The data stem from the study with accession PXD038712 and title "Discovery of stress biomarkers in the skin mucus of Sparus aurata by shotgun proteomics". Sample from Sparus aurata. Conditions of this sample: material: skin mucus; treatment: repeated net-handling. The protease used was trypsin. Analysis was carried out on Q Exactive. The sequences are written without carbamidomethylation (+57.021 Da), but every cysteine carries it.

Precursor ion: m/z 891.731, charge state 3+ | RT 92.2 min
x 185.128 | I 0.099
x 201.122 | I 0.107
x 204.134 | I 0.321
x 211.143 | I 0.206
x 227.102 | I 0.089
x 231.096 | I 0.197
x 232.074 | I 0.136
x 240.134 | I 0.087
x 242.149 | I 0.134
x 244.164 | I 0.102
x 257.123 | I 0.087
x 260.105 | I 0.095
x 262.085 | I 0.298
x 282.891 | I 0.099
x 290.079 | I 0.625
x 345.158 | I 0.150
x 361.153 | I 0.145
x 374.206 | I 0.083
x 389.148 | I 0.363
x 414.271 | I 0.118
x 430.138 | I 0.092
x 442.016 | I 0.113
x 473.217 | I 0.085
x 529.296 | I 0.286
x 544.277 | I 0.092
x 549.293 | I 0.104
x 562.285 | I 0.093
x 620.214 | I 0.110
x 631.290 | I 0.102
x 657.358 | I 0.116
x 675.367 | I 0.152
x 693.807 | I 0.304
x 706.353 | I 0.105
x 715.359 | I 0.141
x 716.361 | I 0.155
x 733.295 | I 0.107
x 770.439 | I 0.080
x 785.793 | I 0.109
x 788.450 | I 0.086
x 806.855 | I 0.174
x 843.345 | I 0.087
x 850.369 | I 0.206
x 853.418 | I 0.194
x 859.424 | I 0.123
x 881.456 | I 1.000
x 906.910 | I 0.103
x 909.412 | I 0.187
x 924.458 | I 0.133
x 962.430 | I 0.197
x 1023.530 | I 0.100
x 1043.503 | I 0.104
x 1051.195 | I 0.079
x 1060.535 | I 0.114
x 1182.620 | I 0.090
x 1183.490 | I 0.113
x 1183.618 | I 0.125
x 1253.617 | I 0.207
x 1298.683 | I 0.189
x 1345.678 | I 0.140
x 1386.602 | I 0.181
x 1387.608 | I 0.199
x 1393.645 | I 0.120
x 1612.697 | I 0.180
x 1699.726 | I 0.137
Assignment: CEVCAIQLSPEPNEHGCYPLDGK (confidence 0.99)
Matched intensity: 43%
Cleavages seen: 11 of 22
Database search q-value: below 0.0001
Protein match: Filamin binding LIM protein 1 (FBLIM1, A0A671YM98)
Species: Sparus aurata
Measured neutral mass: 2672.171 Da
Residues the ladder does not order: C1-E2, C4-A5, P10-E11, P12-H15, G16-Y18, P19-D21, G22-K23
Explained peaks:
x 185.128 | I 0.099 | annotation ?
x 201.122 | I 0.107 | annotation ?
x 204.134 | I 0.321 | annotation y2
x 211.143 | I 0.206 | annotation ?
x 227.102 | I 0.089 | annotation ?
x 231.096 | I 0.197 | annotation ?
x 232.074 | I 0.136 | annotation ?
x 240.134 | I 0.087 | annotation ?
x 242.149 | I 0.134 | annotation ?
x 244.164 | I 0.102 | annotation ?
x 257.123 | I 0.087 | annotation ?
x 260.105 | I 0.095 | annotation ?
x 262.085 | I 0.298 | annotation a2
x 282.891 | I 0.099 | annotation ?
x 290.079 | I 0.625 | annotation b2
x 345.158 | I 0.150 | annotation internal CAI
x 361.153 | I 0.145 | annotation a3
x 374.206 | I 0.083 | annotation internal YPL
x 389.148 | I 0.363 | annotation b3
x 414.271 | I 0.118 | annotation ?
x 430.138 | I 0.092 | annotation ?
x 442.016 | I 0.113 | annotation ?
x 473.217 | I 0.085 | annotation internal CAIQ
x 529.296 | I 0.286 | annotation y5
x 544.277 | I 0.092 | annotation ?
x 549.293 | I 0.104 | annotation ?
x 562.285 | I 0.093 | annotation ?
x 620.214 | I 0.110 | annotation b5
x 631.290 | I 0.102 | annotation ?
x 657.358 | I 0.116 | annotation ?
x 675.367 | I 0.152 | annotation ?
x 693.807 | I 0.304 | annotation y12++
x 706.353 | I 0.105 | annotation ?
x 715.359 | I 0.141 | annotation ?
x 716.361 | I 0.155 | annotation ?
x 733.295 | I 0.107 | annotation b6
x 770.439 | I 0.080 | annotation ?
x 785.793 | I 0.109 | annotation ?
x 788.450 | I 0.086 | annotation ?
x 806.855 | I 0.174 | annotation y14++
x 843.345 | I 0.087 | annotation b7-H2O
x 850.369 | I 0.206 | annotation y15++
x 853.418 | I 0.194 | annotation ?
x 859.424 | I 0.123 | annotation ?
x 881.456 | I 1.000 | annotation ?
x 906.910 | I 0.103 | annotation y16++
x 909.412 | I 0.187 | annotation y8
x 924.458 | I 0.133 | annotation ?
x 962.430 | I 0.197 | annotation y17-NH3++
x 1023.530 | I 0.100 | annotation ?
x 1043.503 | I 0.104 | annotation ?
x 1051.195 | I 0.079 | annotation ?
x 1060.535 | I 0.114 | annotation ?
x 1182.620 | I 0.090 | annotation ?
x 1183.490 | I 0.113 | annotation ?
x 1183.618 | I 0.125 | annotation ?
x 1253.617 | I 0.207 | annotation ?
x 1298.683 | I 0.189 | annotation ?
x 1345.678 | I 0.140 | annotation ?
x 1386.602 | I 0.181 | annotation y12
x 1387.608 | I 0.199 | annotation y12 isotope
x 1393.645 | I 0.120 | annotation ?
x 1612.697 | I 0.180 | annotation y14
x 1699.726 | I 0.137 | annotation y15